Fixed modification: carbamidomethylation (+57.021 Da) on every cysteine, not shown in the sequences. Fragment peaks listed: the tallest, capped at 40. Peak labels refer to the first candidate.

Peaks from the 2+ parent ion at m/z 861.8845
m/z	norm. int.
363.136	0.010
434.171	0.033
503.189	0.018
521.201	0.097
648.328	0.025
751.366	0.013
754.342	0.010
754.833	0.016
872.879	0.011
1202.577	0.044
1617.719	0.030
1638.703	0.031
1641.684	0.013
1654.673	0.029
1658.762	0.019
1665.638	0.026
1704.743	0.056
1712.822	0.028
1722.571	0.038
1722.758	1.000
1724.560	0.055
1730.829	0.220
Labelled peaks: y6+ 648.33, y11+ 1202.58, y14++ 754.34, b3+ 363.14, b4+ 434.17, b5+ 521.20, y15-H2O+ 1617.72, b5-H2O+ 503.19, p+ 1722.76
Peptide matches:
#1 SQM[+15.9949]ASPDENVSSGELR	very likely
Modifications: oxidation on M3
Elemental formula: C67H111N21O30S
Intensity explained: 70%
Bond coverage: 5 of 15
Protein match: CDK5 regulatory subunit-associated protein 2 (Cdk5rap2, Q8K389)
Protein positions: 244-259
Species: Mus musculus
Measured neutral mass: 1721.754 Da

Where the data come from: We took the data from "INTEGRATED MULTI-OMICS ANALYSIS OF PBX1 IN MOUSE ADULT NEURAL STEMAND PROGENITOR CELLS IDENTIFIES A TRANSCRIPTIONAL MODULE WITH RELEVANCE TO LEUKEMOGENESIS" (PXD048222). Sample: Mus musculus. Enzyme: trypsin. Instrument | timsTOF Pro 2. The peak lists were processed by MaxQuant, which moves fragments of known charge to their 1+ m/z.